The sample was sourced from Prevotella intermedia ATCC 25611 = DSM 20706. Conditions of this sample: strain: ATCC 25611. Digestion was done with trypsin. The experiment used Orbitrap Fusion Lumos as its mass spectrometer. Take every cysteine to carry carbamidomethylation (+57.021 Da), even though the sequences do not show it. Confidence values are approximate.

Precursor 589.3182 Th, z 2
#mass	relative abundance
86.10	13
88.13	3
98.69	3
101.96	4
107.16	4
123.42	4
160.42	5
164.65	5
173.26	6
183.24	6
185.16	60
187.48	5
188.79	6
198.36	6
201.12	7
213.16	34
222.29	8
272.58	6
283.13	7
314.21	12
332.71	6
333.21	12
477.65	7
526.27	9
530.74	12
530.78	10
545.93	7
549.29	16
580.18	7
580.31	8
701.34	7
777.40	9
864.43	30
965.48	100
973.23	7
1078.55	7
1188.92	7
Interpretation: VITGMRRCGK - 90%
Formula: C47H88N18O13S2
Theoretical neutral mass: 1176.6220 Da
Error: -0.1 ppm
Backbone bonds with an ion: 3 of 9
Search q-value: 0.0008
Marked peaks: 965.48 y8, 185.16 a2, 213.16 b2, 864.43 y7, 86.10 imm. L/I, 314.21 b3, 530.78 y9-18^2, 580.31 prec-18^2, 1078.55 y9